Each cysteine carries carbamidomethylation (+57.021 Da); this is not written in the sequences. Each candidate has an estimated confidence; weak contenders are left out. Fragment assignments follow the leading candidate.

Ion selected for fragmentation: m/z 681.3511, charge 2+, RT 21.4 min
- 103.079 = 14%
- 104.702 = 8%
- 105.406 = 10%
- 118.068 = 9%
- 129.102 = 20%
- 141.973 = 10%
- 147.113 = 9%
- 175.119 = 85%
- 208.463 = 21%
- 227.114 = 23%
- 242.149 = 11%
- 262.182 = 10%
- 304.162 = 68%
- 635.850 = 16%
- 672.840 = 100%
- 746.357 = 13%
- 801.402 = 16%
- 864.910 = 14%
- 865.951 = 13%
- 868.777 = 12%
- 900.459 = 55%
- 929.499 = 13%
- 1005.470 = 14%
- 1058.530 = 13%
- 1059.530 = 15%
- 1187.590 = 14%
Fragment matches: 175.119 [y(1)]; 304.162 [y(2)]; 1005.470 [y(8)]; 801.402 [b(7)]; 929.499 [b(8)]; 1058.530 [b(9)]; 1187.590 [b(10)]; 227.114 [b(2)-NH3]; 672.840 [precursor-NH3²⁺]; 1059.530 [b(9) iso1]
Rank 1: SRICVQGKEER
Probability correct: 0.99
Mods: only the fixed ones
Chemical formula: C54H96N20O19S
Error: -0.4 ppm
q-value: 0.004
Protein: Unconventional myosin-VI (MYO6, Q9UM54)
Residues: 233-243
Neutral mass: 1360.688 Da
Residues whose order the peaks leave open: S1-I3, C4-G7

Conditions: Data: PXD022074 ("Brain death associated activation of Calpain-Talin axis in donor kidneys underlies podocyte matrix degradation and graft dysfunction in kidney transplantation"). In terms of species, the sample is from Homo sapiens. Sample details: run type: fraction series; material: kidney cortex biopsy, pooled; fraction: gel slice 06. Digestion: trypsin. Spectra from Q Exactive HF.